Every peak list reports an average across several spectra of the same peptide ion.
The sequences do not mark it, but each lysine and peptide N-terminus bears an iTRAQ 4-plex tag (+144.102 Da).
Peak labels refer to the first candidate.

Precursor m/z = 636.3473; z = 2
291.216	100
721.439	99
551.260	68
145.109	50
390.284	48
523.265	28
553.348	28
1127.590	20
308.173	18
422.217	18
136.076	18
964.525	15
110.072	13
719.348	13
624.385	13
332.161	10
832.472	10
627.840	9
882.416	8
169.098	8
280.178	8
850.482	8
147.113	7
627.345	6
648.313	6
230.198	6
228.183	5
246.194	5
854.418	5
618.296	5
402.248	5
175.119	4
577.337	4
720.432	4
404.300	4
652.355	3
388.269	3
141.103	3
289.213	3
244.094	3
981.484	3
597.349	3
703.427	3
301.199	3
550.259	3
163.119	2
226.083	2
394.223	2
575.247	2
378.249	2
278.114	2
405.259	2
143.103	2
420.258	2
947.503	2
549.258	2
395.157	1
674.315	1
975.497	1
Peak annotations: y1+ = 291.216; y5+ = 721.439; b3+ = 551.260; tag ion = 145.109; y2+ = 390.284; a3+ = 523.265; y3+ = 553.348; b1+ = 308.173; b2+ = 422.217; imm(Y) = 136.076; y7+ = 964.525; b5+ = 719.348; y4+ = 624.385; internal-PAY = 332.161; y6-H2O+ = 832.472; precursor-NH3++ = 627.840; b6+ = 882.416; internal-PA = 169.098; a1+ = 280.178; y6+ = 850.482; precursor-H2O++ = 627.345; b4+ = 648.313; a6+ = 854.418; internal-PA-CO = 141.103; internal-NE = 244.094; b7+ = 981.484; internal-NE-H2O = 226.083; a2+ = 394.223; y7-NH3+ = 947.503
Top hit: YNEPAYVK (confidence 99%)
Mods: only the fixed ones | Matched intensity: 83% | Order taken from the database: none

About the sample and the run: Sample origin: Plasmodium falciparum. Fragmentation was done with HCD.